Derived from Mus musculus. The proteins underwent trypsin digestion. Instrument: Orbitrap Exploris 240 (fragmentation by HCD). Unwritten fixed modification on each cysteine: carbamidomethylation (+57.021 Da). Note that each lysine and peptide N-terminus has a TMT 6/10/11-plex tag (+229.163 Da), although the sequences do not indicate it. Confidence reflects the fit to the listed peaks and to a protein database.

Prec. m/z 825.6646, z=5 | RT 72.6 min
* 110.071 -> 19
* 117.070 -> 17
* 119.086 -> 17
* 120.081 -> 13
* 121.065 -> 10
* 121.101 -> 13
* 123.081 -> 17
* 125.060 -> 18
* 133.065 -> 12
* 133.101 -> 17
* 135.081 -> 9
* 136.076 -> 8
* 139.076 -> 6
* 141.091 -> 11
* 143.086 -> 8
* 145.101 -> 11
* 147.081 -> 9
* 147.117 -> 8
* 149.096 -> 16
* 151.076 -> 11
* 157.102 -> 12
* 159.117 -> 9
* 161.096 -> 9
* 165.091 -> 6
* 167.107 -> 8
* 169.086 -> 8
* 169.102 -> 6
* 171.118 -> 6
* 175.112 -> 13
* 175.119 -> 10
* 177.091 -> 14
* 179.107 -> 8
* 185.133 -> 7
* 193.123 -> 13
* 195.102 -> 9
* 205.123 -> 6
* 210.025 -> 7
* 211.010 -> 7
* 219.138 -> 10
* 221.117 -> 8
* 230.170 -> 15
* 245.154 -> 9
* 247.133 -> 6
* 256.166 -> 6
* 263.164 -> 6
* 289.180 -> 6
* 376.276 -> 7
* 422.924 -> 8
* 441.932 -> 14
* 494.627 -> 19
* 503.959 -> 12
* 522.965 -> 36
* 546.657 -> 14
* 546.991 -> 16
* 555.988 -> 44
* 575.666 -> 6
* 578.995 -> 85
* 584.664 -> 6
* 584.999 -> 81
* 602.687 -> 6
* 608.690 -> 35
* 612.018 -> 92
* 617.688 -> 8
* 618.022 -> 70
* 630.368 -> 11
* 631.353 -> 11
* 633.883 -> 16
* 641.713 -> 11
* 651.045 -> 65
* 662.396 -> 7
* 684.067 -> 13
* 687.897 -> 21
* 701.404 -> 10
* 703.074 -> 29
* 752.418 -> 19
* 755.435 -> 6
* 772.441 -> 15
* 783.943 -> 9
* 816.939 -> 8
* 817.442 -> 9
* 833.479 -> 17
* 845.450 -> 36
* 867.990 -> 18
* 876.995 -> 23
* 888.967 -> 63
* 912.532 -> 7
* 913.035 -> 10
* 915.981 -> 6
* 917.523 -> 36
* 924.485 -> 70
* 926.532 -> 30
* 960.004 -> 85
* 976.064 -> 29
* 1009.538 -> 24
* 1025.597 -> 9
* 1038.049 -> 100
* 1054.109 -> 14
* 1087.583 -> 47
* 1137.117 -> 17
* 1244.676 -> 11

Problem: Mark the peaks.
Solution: 110.07 is H immonium, 120.08 is F immonium, 175.12 is y1, 230.17 is intact tag, 256.17 is int VVG, 422.92 is b8^3, 441.93 is b9^3, 503.96 is b10^3, 522.97 is b11^3, 555.99 is b12^3, 585.00 is b13^3, 618.02 is b14^3, 630.37 is b4, 631.35 is y11^2, 633.88 is b8^2, 651.05 is b15^3, 662.40 is b9^2, 684.07 is b16^3, 687.90 is y12^2, 701.40 is b5, 703.07 is b17^3, 752.42 is y13^2, 755.44 is b10^2, 772.44 is b6, 783.94 is b11^2, 816.94 is y14^2, 817.44 is y14^2 13C, 833.48 is b12^2, 845.45 is y15^2, 867.99 is b13-H2O^2, 877.00 is b13^2, 888.97 is y16^2, 917.52 is y8, 924.49 is y17^2, 926.53 is b14^2, 960.00 is y18^2, 976.06 is b15^2, 1009.54 is y19^2, 1025.60 is b16^2, 1038.05 is y20^2, 1054.11 is b17^2, 1087.58 is y21^2, 1137.12 is y22^2, 1244.68 is y11-NH3

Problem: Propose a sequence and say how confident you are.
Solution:
1) SALEAAHKGWGVSVVVGVAASGEEISTRPFQLVTGR [99%]

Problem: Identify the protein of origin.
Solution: Alcohol dehydrogenase class-3 (Adh5, P28474), residues 277 to 312.

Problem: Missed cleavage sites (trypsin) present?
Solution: 1 (after K8).

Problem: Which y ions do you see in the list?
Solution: y1, y8, y11, y12, y13, y14, y15, y16, y17, y18, y19, y20, y21 and y22.

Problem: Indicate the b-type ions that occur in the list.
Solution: b4, b5, b6, b8, b9, b10, b11, b12, b13, b14, b15, b16 and b17.